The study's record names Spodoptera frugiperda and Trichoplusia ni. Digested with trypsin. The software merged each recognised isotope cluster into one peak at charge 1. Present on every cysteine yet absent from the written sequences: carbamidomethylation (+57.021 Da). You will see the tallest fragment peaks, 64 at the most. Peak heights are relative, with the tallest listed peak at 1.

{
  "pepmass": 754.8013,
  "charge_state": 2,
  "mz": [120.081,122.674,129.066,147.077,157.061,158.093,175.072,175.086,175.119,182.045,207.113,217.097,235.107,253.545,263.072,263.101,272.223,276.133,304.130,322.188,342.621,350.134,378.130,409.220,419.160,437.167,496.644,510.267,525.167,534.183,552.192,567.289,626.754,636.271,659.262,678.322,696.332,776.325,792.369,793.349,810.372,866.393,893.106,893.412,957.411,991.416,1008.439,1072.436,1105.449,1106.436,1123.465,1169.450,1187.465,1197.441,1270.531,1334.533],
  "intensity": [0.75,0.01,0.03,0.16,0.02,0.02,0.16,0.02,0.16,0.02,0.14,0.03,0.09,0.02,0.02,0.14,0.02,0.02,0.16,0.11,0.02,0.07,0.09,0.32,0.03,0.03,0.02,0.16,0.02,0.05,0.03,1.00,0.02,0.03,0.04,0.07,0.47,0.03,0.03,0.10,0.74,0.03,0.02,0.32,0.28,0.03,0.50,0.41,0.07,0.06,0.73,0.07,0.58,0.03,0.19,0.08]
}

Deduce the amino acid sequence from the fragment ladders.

The precursor has m/z 754.8013 and charge 2+, which gives a neutral mass of 1507.588 Da.

Series: y; read from: C-terminus; start: water plus a proton (19.018):
y1 175.119: +156.101 = R
y2 322.188: +147.069 = F
y3 409.220: +87.032 = S
y4 510.267: +101.047 = T
y5 567.289: +57.022 = G
y6 696.332: +129.043 = E
y7 810.372: +114.040 = N
y8 957.411: +147.039 = M(+15.99)
y9 1072.436: +115.025 = D
y10 1187.465: +115.029 = D
y11 1334.533: +147.068 = F
From the last y ion to the intact peptide (MH+): 174.06 = possibly S + S

b ions: N-terminus first, starting mass one proton (1.007):
b2 175.072: +174.065 = possibly S + S
b4 437.167: +262.095 = perhaps D + F, or M + M (order unknown)
b5 552.192: +115.025 = D

That gives {174.065}FDDM[+15.9949]NEGTSFR; these steps do not settle the rest.

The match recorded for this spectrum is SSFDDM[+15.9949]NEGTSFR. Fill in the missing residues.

174.065: SS, 174.064 by calculation
Total: 1507.589 Da calculated, 1507.588 Da from the precursor.

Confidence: 99%
Peak assignments:
175.119: y1+
322.188: y2+
409.220: y3+
510.267: y4+
567.289: y5+
696.332: y6+
810.372: y7+
957.411: y8+
1072.436: y9+
1187.465: y10+
1334.533: y11+
175.072: b2+
437.167: b4+
552.192: b5+
158.093: y1-NH3+
678.322: y6-H2O+
792.369: y7-H2O+
793.349: y7-NH3+
893.412: y8-CH4SO+
1008.439: y9-CH4SO+
1123.465: y10-CH4SO+
1169.450: y10-H2O+
1270.531: y11-CH4SO+
659.262: y11-NH3++
157.061: b2-H2O+
304.130: b3-H2O+
419.160: b4-H2O+
534.183: b5-H2O+
147.077: a2+
207.113: int SF-CO
217.097: int SF-H2O
235.107: int SF
263.072: int DM[+15.9949]
263.101: int FD
350.134: int SFD
378.130: int FDD
525.167: int FDDM[+15.9949]
120.081: immonium F